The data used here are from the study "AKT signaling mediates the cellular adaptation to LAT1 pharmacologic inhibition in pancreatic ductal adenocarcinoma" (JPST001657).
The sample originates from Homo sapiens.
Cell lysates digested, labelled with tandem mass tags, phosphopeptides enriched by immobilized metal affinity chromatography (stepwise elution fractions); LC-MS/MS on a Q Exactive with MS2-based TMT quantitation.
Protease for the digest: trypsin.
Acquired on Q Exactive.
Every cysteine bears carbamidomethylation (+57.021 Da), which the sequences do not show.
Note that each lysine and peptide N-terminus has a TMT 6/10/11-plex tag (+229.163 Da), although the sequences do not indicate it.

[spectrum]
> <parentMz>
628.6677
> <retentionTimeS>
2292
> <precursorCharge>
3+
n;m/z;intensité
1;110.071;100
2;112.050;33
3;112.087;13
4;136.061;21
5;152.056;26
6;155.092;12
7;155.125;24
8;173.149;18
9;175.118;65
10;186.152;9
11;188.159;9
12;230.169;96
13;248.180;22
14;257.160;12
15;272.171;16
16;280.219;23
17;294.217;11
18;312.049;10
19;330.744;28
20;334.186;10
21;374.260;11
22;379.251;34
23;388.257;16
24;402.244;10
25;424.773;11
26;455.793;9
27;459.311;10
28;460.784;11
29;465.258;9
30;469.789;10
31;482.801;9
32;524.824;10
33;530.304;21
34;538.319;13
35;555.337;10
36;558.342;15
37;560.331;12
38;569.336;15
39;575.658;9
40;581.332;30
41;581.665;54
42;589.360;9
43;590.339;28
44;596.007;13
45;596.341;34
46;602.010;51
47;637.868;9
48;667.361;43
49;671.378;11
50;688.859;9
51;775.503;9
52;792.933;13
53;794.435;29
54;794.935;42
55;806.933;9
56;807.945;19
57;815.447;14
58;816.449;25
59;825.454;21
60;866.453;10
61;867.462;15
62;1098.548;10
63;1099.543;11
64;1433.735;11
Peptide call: KTS(+79.97)YAQHQQVR
P(correct): 70%
Also possible: KT(+79.97)SYAQHQQVR (confidence 20%); KTSY(+79.97)AQHQQVR (confidence 5%)
The site of the modification is ambiguous.
Protein: Small ribosomal subunit protein eS1 (RPS3A, P61247); Residues: 152-162; Precursor neutral mass: 1882.981 Da
Ions assigned for the first candidate:
110.071	immonium H
112.087	immonium R-NH3
175.118	y1
230.169	tag ion
257.160	y2-NH3
294.217	b1²⁺
334.186	y5²⁺
379.251	b3-H3PO4²⁺
402.244	y3
460.784	b4-H3PO4²⁺
530.304	y4
560.331	b6-H3PO4²⁺
596.007	p-H3PO4³⁺
667.361	y5
866.453	y7
1098.548	y9-H3PO4
1099.543	y9-H3PO4 isotope